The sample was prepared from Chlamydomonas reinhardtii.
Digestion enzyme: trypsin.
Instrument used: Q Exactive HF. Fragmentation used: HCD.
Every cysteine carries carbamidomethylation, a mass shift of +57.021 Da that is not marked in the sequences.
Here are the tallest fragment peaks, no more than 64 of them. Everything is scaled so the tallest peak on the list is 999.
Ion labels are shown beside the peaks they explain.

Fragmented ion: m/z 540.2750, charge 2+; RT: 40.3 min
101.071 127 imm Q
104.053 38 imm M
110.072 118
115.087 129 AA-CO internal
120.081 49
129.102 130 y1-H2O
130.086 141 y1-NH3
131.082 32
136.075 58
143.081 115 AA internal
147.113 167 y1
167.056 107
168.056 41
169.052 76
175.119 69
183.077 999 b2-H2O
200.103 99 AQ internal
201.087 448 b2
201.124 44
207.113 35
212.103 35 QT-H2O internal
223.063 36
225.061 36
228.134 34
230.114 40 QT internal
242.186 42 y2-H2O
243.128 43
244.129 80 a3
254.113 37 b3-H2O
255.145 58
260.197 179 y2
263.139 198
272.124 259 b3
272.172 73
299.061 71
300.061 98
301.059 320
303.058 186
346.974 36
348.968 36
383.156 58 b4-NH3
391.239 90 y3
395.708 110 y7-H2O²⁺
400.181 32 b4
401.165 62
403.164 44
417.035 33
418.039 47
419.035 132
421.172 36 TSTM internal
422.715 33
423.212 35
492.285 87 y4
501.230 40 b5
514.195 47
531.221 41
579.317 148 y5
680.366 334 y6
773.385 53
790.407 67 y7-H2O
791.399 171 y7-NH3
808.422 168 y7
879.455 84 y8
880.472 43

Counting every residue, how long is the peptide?
A total of 10 residues.

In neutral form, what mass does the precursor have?
M = (m/z − 1.00728) × 2 = 1078.535 Da.

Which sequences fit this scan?
[Acetyl]-SAAQTSTMLK
Match probability: 99%

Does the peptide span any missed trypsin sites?
No, none.

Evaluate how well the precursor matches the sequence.
Compared with the calculated m/z (540.2737), the error amounts to +2.4 ppm.

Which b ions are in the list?
b2, b3, b4 and b5.

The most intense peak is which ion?
The m/z 183.077 peak is b2-H2O, meaning the first 2 residues (SA), charge 1+ after loss of water.